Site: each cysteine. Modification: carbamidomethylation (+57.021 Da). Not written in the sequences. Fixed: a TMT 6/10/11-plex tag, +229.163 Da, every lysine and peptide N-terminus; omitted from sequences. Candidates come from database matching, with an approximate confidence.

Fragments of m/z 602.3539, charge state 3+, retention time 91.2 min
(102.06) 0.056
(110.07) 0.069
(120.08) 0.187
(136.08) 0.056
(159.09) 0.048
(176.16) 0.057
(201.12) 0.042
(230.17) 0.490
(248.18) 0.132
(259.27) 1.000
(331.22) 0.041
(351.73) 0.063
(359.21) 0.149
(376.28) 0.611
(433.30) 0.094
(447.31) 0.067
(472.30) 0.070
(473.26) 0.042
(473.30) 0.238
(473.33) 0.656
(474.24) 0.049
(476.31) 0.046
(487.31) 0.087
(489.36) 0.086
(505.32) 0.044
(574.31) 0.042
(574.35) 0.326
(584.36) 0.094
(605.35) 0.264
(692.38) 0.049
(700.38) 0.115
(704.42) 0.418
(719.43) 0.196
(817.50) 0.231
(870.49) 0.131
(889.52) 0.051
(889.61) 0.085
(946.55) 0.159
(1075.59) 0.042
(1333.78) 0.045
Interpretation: FVEVLEESGLPK (0.99)
Modifications: only the fixed ones
Elemental formula: C78[13C]8H139N15[15N]2O24
Theoretical neutral mass: 1804.0388 Da
Precursor error: +0.6 ppm
Protein: 1-pyrroline-5-carboxylate dehydrogenase 2 (putC, P94391)
Observed mass: 1804.040 Da
Matched peaks:
- 102.06: imm E
- 120.08: imm F
- 230.17: tag ion
- 376.28: y(1)
- 473.33: y(2)
- 476.31: b(2)
- 605.35: b(3)
- 704.42: b(4)
- 817.50: b(5)
- 946.55: b(6)
- 1075.59: b(7)

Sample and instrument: Organism: Bacillus subtilis PY79. Recorded for this sample: strain: PY79; material: mature spores; extract: high pH reversed-phase peptide fraction; fraction: 4. The peptides result from digestion with trypsin. Measurements were performed with Orbitrap Fusion as the instrument.